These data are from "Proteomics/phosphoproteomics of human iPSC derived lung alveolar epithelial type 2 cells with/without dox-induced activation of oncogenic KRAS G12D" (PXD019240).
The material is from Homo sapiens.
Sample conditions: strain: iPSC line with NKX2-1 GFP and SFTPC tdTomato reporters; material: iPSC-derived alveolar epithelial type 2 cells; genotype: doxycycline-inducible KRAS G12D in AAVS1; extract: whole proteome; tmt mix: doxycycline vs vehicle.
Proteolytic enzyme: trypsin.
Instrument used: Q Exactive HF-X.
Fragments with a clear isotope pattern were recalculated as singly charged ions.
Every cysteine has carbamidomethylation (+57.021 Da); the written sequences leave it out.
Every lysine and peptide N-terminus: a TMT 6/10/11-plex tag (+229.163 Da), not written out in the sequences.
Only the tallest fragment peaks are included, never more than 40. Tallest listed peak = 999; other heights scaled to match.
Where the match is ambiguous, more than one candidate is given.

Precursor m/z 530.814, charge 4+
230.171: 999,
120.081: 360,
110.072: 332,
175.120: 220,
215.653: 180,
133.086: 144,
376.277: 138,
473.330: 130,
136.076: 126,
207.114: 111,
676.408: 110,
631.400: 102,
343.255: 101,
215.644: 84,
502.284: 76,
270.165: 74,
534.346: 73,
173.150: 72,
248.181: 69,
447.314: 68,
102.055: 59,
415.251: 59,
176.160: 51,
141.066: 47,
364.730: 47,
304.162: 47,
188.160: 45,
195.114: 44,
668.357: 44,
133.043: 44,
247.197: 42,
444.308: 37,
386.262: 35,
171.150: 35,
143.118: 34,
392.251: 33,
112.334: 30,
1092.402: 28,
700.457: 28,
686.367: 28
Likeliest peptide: ANSPSLFGTEGKPK
Confidence: 99%
PTMs: only the fixed ones; Intensity explained: 44%; Source protein: SH3 domain-containing kinase-binding protein 1 (SH3KBP1, Q96B97); Organism: Homo sapiens; Measured neutral mass: 2119.227 Da
Interpreted peaks: immonium E 102.055, immonium F 120.081, whole tag 230.171, y1 376.277, b2 415.251, y4^2 444.308, y2 473.330, b3 502.284, b5-H2O 668.357, b5 686.367